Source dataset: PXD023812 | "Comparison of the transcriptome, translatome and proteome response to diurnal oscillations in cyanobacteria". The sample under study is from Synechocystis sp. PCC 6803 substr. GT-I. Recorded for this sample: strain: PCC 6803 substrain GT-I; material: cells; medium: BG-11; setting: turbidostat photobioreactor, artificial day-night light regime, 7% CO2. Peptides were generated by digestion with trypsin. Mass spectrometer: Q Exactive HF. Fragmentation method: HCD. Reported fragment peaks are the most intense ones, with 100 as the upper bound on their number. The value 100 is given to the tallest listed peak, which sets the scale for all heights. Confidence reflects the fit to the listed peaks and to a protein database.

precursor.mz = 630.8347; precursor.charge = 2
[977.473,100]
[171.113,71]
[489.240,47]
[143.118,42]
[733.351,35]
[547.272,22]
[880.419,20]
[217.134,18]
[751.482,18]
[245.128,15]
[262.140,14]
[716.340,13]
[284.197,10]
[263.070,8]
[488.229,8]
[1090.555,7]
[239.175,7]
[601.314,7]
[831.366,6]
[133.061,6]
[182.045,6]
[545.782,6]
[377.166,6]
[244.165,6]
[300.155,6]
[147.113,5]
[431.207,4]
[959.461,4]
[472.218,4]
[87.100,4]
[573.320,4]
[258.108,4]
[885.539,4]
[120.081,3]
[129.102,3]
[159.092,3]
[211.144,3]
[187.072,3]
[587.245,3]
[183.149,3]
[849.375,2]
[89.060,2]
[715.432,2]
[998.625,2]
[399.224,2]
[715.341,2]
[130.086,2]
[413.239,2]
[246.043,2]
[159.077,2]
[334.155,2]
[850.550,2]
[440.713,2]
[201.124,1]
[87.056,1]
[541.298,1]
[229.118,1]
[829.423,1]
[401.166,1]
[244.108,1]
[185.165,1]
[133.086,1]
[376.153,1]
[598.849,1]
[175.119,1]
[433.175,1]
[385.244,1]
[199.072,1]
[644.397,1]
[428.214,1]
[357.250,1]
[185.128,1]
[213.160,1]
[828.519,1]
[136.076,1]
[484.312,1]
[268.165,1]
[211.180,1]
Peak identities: F immonium (120.081) | y1-H2O (129.102) | y1-NH3 (130.086) | a2 (143.118) | y1 (147.113) | W immonium (159.092) | b2 (171.113) | internal IP-CO (183.149) | internal VI-CO (185.165) | internal LD-CO (201.124) | internal IP (211.144) | internal VI (213.160) | internal PF-CO (217.134) | internal LD (229.118) | internal WG (244.108) | internal PF (245.128) | y2 (262.140) | b3 (284.197) | internal FW (334.155) | y3 (377.166) | internal GLDD (401.166) | internal PFW (431.207) | y7++ (440.713) | internal WGLD (472.218) | internal PFWG (488.229) | y8++ (489.240) | y9++ (545.782) | y5 (547.272) | internal PFWGL (601.314) | y6-H2O (715.341) | internal PFWGLD (716.340) | y6 (733.351) | y7 (880.419) | y8-H2O (959.461) | y8 (977.473) | y9 (1090.555)
Call: AVIPFWGLDDK, 0.99
Mods: none
Molecular formula: C61H89N13O16
Mass error: -0.1 ppm
Matched intensity: 80%
Bond coverage: 8 of 10
Protein: Sll1071 protein (sll1071, P73281)
Organism: Synechocystis sp.
Measured neutral mass: 1259.655 Da